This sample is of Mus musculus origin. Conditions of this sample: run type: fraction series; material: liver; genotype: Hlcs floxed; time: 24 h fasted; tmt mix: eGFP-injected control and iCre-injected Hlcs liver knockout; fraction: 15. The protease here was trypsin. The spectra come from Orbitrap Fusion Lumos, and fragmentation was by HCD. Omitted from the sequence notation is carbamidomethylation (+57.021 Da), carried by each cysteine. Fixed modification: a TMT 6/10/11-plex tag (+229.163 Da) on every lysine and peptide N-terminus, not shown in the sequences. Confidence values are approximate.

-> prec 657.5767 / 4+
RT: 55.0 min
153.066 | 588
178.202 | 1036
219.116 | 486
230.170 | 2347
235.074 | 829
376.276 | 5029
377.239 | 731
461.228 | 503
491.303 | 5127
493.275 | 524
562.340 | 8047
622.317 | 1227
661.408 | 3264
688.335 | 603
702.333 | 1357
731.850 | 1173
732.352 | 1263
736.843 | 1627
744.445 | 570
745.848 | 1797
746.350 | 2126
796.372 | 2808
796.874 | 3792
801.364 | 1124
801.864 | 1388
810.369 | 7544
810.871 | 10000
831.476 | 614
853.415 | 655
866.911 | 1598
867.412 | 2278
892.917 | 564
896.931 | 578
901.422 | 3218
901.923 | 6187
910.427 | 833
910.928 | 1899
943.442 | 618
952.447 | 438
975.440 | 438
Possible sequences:
  FHTVRDEECSELSM(ox)VADK, 99%
Calculated monoisotopic mass: 2626.2773 Da
Bonds covered: 12 of 17
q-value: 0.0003
Measured neutral mass: 2626.278 Da
Identified fragments: whole tag at 230.170, int(SM(ox)) at 235.074, y(1) at 376.276, b(1) at 377.239, y(2) at 491.303, b(6)^2 at 493.275, y(3) at 562.340, b(8)^2 at 622.317, y(4) at 661.408, b(9)^2 at 702.333, b(10)-H2O^2 at 736.843, y(5)-CH4SO at 744.445, b(10)^2 at 745.848, b(10)^2 13C at 746.350, b(11)-H2O^2 at 801.364, b(11)-H2O^2 13C at 801.864, b(11)^2 at 810.369, b(11)^2 13C at 810.871, y(6)-CH4SO at 831.476, b(12)^2 at 866.911, b(12)^2 13C at 867.412, b(13)-H2O^2 at 901.422, b(13)-NH3^2 at 901.923, b(13)^2 at 910.427, b(14)-NH3^2 at 975.440